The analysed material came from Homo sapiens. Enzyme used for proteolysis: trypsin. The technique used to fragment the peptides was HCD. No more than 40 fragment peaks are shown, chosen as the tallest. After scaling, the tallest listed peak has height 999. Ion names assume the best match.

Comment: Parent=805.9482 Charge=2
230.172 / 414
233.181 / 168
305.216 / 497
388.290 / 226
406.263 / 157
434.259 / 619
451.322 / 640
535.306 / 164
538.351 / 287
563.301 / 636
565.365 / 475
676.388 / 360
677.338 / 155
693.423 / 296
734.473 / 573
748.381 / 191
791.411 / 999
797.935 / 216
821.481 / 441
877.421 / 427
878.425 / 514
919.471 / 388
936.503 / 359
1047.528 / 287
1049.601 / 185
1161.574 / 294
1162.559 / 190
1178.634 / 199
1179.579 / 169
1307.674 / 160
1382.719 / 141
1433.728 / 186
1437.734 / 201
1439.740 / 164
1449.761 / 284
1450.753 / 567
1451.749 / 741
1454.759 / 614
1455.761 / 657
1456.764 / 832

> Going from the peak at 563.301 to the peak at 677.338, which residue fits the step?
The separation is 114.037, consistent with asparagine (N) at residue mass 114.043.

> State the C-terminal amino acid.
Lysine (K)

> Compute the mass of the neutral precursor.
Subtract 1.00728 from the m/z and multiply the result by 2: 1609.882 Da.

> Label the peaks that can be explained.
y1 at 451.322 | y2 at 538.351 | y4 at 734.473 | b1 at 434.259 | b2 at 563.301 | b3 at 677.338 | b4 at 748.381 | b5 at 877.421 | a1 at 406.263 | a2 at 535.306 | whole tag at 305.216

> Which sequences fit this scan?
[TMTpro]-EENAEPVSK[TMTpro]
Est. probability: 99%

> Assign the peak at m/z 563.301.
m/z 563.301, ion b2, the first 2 residues (EE), charge 1+.

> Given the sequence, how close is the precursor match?
Error in ppm: +0.6 (calculated m/z 805.9477).

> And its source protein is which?
FAS-associated factor 1 (FAF1, Q9UNN5), residues 567 to 575.